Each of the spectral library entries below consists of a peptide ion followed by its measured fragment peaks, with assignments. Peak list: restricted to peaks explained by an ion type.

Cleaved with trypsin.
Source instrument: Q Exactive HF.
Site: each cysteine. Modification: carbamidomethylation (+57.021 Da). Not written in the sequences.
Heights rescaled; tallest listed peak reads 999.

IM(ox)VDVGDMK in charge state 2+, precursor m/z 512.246
72.081 237 V immonium
84.081 121 K-17 immonium
86.097 999 L/I immonium
88.040 44 D immonium
104.053 58 M immonium
129.102 192 y1-18
130.086 90 y1-17
147.113 171 y1
187.109 18 VD-28 internal
197.129 50 b2-64
215.102 18 VD internal
219.116 21 M(ox)V-28 internal
247.108 16 M(ox)V internal
261.127 64 b2
278.153 123 y2
450.201 47 y4
549.269 75 y5
664.295 45 y6
763.359 43 y7
P(correct): 0.99

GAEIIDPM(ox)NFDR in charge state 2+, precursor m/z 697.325
101.071 265 a2
102.055 268 E immonium
120.081 246 F immonium
129.066 575 b2
173.092 28 AE-28 internal
175.119 323 y1
199.180 100 II-28 internal
201.087 47 AE internal
201.123 125 ID-28 internal
215.138 140 EI-28 internal
227.174 31 II internal
229.118 86 ID internal
230.113 27 a3
243.133 94 EI internal
258.108 744 b3
326.171 95 IDP internal
343.196 137 a4
353.184 25 b4-18
371.193 175 b4
398.175 108 y6^2
551.260 19 y4
731.345 999 y6-64
795.345 600 y6
846.369 134 y7-64
847.386 43 y7-64 isotope
910.378 160 y7
959.461 151 y8-64
1023.457 125 y8
P(correct): 0.99

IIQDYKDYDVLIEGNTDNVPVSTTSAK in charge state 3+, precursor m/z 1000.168
227.174 80 b2
243.134 25 IE internal
244.092 27 QD internal
284.162 22 PVS internal
305.180 77 y3
331.124 20 NTD internal
406.229 79 y4
430.192 22 TDNV internal
470.259 22 b4
493.192 26 DYDV internal
507.278 26 y5
577.773 67 b9^2
594.303 177 y6
605.324 30 a5
627.309 34 b10^2
633.322 21 b5
772.416 75 y8-18
773.388 25 y8-17
790.428 999 y8
858.429 22 b7-18
876.432 22 b7
889.500 36 y9
1003.533 37 y10
1118.561 113 y11
1154.537 240 b9
1219.608 56 y12
1236.570 25 b10-17
1253.603 199 b10
1366.682 126 b11
1390.665 87 y14
1391.646 23 y14 isotope
1502.691 34 y15-17
1519.721 31 y15
P(correct): 0.99

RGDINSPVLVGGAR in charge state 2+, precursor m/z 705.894
101.071 63 GA-28 internal
112.087 38 R-17 immonium
129.064 35 GA internal
157.108 73 y1-18
158.092 82 y1-17
175.119 393 y1
186.087 62 GGA internal
197.128 33 PV internal
312.129 71 b3-17
329.157 348 b3
343.171 139 y4-17
360.197 54 y4
442.244 48 b4
643.309 63 b6
696.886 53 parent-18^2
697.380 999 parent-17^2
768.474 134 y8
839.436 199 b8
924.524 38 a9
952.519 74 b9
969.553 130 y10
1082.633 267 y11
1254.685 75 y13
P(correct): 0.99